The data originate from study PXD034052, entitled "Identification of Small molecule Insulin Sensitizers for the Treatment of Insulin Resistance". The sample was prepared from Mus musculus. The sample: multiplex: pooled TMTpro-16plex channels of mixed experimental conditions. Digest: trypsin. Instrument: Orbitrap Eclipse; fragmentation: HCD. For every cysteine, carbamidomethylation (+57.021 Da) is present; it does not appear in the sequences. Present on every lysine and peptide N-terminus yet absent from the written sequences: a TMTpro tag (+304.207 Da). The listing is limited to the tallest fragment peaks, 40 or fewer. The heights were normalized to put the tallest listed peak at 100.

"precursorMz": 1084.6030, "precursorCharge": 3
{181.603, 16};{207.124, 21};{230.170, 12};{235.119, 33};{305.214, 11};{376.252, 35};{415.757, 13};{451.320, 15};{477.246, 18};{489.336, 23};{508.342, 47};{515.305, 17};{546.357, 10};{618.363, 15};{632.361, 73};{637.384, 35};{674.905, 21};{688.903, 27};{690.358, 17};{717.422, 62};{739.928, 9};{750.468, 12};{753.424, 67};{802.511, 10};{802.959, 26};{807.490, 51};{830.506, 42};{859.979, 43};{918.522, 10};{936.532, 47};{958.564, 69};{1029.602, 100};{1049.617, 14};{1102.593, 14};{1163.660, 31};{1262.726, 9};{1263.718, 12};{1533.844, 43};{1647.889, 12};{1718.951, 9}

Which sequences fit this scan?
AIGGNIQAPHLEVNPSSVNIEGLEGK
Reliability: 0.99

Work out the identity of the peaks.
ion	m/z
y1+	451.320
y2+	508.342
y3+	637.384
y4+	750.468
y5+	807.490
y6+	936.532
y7+	1049.617
y8+	1163.660
y9+	1262.726
y12+	1533.844
y13+	1647.889
b1+	376.252
b2+	489.336
b3+	546.357
b5+	717.422
b6+	830.506
b7+	958.564
b8+	1029.602
b10+	1263.718
b10++	632.361
b11++	688.903
b12++	753.424
b13++	802.959
b14+	1718.951
b14++	859.979
y6-H2O+	918.522
a6+	802.511
PH-CO internal	207.124
PH internal	235.119
PHLE internal	477.246
PHLEVN internal	690.358
tag ion	305.214

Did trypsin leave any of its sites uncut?
Zero.